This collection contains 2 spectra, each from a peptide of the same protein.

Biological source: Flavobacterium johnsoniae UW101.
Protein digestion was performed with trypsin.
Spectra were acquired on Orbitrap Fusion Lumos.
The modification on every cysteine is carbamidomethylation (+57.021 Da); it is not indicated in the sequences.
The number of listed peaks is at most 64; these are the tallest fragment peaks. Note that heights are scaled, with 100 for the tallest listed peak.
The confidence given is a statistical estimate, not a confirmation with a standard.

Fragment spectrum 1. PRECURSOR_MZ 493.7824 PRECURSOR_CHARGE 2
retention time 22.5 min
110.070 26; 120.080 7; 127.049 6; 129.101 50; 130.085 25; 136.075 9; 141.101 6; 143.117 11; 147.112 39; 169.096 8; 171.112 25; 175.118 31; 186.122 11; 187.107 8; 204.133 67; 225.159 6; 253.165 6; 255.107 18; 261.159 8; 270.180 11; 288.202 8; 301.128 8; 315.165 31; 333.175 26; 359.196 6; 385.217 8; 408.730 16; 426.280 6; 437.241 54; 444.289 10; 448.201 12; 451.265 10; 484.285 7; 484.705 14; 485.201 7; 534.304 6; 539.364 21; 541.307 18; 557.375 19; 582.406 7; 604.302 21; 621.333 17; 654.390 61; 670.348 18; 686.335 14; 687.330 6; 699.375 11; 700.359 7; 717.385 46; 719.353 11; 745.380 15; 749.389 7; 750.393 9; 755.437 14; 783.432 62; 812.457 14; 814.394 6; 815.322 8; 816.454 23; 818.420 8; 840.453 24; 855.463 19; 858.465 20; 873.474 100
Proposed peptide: LGVLRN[Deamidated]EGK (very strong)
Explained peaks: y1 147.112, y2 204.133, y3 333.175, y4 448.201, y5 604.302, y6 717.385, y6++ 359.196, y7 816.454, y7++ 408.730, y8 873.474, y8++ 437.241, b2 171.112, b3 270.180, b5 539.364, b6 654.390, b7 783.432, b8 840.453, y1-H2O 129.101, y1-NH3 130.085, y2-H2O 186.122, y2-NH3 187.107, y3-H2O 315.165, y6-H2O 699.375, y6-NH3 700.359, y8-H2O 855.463, a2 143.117, a7 755.437, a8 812.457, internal LRN[Deamidated] 385.217, internal GVLR 426.280, internal VLRN[Deamidated] 484.285

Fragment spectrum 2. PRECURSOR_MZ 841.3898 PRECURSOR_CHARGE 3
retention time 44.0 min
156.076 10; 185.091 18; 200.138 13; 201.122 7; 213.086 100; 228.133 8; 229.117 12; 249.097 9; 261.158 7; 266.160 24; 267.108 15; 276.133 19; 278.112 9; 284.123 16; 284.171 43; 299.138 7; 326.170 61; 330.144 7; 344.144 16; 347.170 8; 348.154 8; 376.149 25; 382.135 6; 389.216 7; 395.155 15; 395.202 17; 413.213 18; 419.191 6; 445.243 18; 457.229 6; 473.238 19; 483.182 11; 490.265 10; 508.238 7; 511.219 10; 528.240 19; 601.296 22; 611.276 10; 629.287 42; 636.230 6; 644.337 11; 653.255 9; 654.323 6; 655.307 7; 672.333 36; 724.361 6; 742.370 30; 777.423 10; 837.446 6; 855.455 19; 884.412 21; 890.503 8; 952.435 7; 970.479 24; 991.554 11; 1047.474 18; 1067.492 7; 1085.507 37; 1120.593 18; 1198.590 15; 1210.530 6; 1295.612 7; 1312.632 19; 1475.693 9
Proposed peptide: PDLFQAPDYYNLDDLLTDEHK (very strong)
Explained peaks: y2 284.171, y3 413.213, y4 528.240, y5 629.287, y6 742.370, y7 855.455, y8 970.479, y9 1085.507, y10 1198.590, y11 1312.632, y12 1475.693, b2 213.086, b3 326.170, b4 473.238, b5 601.296, b6 672.333, b8 884.412, b9 1047.474, b10 1210.530, y2-H2O 266.160, y3-H2O 395.202, y5-H2O 611.276, y6-H2O 724.361, y7-H2O 837.446, y9-H2O 1067.492, y11-NH3 1295.612, y16-H2O++ 952.435, b6-H2O 654.323, b6-NH3 655.307, a2 185.091, a4 445.243, a6 644.337, internal NL-CO 200.138, internal DL-CO 201.122, internal NL 228.133, internal DL 229.117, internal EH-H2O 249.097, internal LF 261.158, internal EH 267.108, internal FQ 276.133, internal YN 278.112, internal APD 284.123, internal LDD 344.144, internal FQA 347.170, internal PDY 376.149, internal DEH 382.135, internal LFQ 389.216, internal LDDL 457.229, internal TDEH 483.182, internal PDYYN 653.255

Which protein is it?
glutaryl-CoA dehydrogenase (ETF) (Fjoh_1290, A5FKE5).

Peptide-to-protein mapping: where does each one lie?
PDLFQAPDYYNLDDLLTDEHK (3-23), LGVLRNEGK (310-318).

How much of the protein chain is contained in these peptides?
The protein has 393 residues and they cover 30 of them (8%).